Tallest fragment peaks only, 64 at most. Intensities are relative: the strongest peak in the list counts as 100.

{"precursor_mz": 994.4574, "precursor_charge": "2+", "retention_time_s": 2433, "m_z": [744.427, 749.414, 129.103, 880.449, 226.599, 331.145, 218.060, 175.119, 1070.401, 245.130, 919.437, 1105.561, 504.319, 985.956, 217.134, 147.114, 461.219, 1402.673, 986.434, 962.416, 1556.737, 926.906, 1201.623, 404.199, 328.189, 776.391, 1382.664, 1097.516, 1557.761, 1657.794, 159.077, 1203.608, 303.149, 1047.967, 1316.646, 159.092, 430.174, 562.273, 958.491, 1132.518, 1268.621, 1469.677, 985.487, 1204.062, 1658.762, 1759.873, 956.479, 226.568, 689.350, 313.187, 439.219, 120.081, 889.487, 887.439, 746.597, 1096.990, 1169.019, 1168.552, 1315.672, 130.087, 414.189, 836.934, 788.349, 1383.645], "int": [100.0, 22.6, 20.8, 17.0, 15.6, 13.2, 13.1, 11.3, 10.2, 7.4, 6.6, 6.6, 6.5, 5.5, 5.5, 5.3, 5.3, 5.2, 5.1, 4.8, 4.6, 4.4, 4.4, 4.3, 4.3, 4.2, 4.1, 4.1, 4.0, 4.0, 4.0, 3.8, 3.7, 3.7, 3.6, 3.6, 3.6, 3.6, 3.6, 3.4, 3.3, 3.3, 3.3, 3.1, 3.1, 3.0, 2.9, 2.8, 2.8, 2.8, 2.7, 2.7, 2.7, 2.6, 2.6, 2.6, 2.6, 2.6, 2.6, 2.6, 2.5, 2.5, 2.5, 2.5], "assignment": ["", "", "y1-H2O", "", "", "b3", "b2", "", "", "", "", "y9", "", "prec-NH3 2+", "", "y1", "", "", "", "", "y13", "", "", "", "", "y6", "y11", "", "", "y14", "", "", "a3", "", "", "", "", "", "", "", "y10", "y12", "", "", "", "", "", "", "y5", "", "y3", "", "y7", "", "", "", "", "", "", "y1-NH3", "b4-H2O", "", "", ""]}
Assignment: C(cam)GLTSSNYSELSHLYEK
Probability correct: 99%
Modified residues: carbamidomethylation on C1; Molecular formula: C85H130N22O31S; Theoretical neutral mass: 1986.8993 Da; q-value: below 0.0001
Probable second peptide in the scan: WQDIKNPGSVNQDPIFK (2+), giving b3 430.17, y4 504.32, y11 1201.62, y12 1315.67

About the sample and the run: Sampled organism(s): Arabidopsis thaliana. Thylakoid proteins reduced (TCEP), alkylated (iodoacetamide), trypsin in-solution digest, C18 desalting; nano-LC (Ultimate 3000, PepMap C18) on Orbitrap Exploris 240 with a long acetonitrile gradient; 15N metabolic labelling for turnover. The digesting enzyme was trypsin. The instrument in this experiment was Orbitrap Exploris 240; ions were fragmented by HCD.